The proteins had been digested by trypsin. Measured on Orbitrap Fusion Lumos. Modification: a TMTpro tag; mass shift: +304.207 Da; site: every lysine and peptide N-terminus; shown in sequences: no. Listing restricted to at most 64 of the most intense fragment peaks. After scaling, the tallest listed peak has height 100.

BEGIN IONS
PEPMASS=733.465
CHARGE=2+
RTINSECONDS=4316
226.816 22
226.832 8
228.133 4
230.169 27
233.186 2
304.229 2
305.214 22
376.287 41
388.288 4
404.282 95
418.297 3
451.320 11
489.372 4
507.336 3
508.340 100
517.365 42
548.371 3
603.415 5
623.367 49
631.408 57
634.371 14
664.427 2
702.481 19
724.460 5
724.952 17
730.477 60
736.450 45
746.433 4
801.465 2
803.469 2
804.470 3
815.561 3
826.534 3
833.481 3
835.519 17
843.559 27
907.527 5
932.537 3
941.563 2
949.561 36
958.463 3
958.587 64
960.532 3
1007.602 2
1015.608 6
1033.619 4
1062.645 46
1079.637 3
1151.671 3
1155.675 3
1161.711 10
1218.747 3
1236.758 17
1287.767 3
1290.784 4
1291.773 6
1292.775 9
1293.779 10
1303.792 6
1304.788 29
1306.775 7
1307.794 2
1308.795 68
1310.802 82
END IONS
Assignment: VINVIN(+0.98)GK (prob. 99%)
Mods: deamidation on N6 | Bond coverage: 7 of 7 | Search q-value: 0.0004 | Precursor neutral mass: 1464.915 Da | Residues the ladder does not order: none
Peak assignments:
mz,ion
508.34,y2
404.28,b1
958.59,b6
730.48,b4
631.41,b3
623.37,y3
1062.65,y7
736.45,y4
517.37,b2
376.29,a1
949.56,y6
843.56,b5
305.21,whole tag
702.48,a4
835.52,y5
724.95,precursor-17^2+
451.32,y1
1015.61,b7
724.46,precursor-18^2+
603.42,a3
489.37,a2
228.13,int. IN
932.54,y6-17
815.56,a5
826.53,b5-17
941.56,b6-17